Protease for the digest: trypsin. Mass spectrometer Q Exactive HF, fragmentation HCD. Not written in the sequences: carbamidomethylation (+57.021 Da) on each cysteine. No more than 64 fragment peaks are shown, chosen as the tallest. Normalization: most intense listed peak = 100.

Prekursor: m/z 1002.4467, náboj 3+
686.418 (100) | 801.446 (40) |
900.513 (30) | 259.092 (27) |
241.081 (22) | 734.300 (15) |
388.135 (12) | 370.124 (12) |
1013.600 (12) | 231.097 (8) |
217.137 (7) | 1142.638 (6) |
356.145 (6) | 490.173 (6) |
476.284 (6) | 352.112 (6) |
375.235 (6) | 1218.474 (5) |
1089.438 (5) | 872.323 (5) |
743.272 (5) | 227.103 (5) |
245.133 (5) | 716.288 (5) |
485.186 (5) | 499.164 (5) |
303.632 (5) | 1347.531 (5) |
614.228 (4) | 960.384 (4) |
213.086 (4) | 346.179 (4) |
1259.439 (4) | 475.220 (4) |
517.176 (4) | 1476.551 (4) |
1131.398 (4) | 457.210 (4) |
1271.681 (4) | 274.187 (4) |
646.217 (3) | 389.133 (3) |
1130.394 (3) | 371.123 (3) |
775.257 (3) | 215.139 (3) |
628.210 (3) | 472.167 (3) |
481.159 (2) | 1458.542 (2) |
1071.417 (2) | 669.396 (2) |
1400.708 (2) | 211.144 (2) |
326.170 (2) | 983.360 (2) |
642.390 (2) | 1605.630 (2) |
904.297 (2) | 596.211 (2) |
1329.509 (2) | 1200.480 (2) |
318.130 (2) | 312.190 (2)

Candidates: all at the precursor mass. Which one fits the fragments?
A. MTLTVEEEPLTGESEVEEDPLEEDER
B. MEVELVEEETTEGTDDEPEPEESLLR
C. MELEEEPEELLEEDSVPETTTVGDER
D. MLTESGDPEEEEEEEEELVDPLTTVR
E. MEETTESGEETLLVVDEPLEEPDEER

MLTESGDPEEEEEEEEELVDPLTTVR, choice D.

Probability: 99%
Ions assigned: 211.144: internal-PL; 213.086: internal-DP; 215.139: internal-LT; 217.137: a2; 227.103: internal-PE; 231.097: internal-TE; 241.081: internal-EE-H2O; 245.133: b2; 259.092: internal-EE; 274.187: y2; 312.190: internal-PLT; 318.130: internal-TES; 326.170: internal-DPL; 346.179: b3; 356.145: internal-PEE; 370.124: internal-EEE-H2O; 375.235: y3; 388.135: internal-EEE; 457.210: b4-H2O; 475.220: b4; 476.284: y4; 485.186: internal-PEEE; 517.176: internal-EEEE; 614.228: internal-PEEEE; 669.396: y6-NH3; 686.418: y6; 716.288: b7-H2O; 734.300: b7; 743.272: internal-PEEEEE; 801.446: y7; 900.513: y8; 960.384: b9; 1013.600: y9; 1071.417: b10-H2O; 1089.438: b10; 1142.638: y10; 1200.480: b11-H2O; 1218.474: b11; 1271.681: y11; 1329.509: b12-H2O; 1347.531: b12; 1400.708: y12; 1458.542: b13-H2O; 1476.551: b13; 1605.630: b14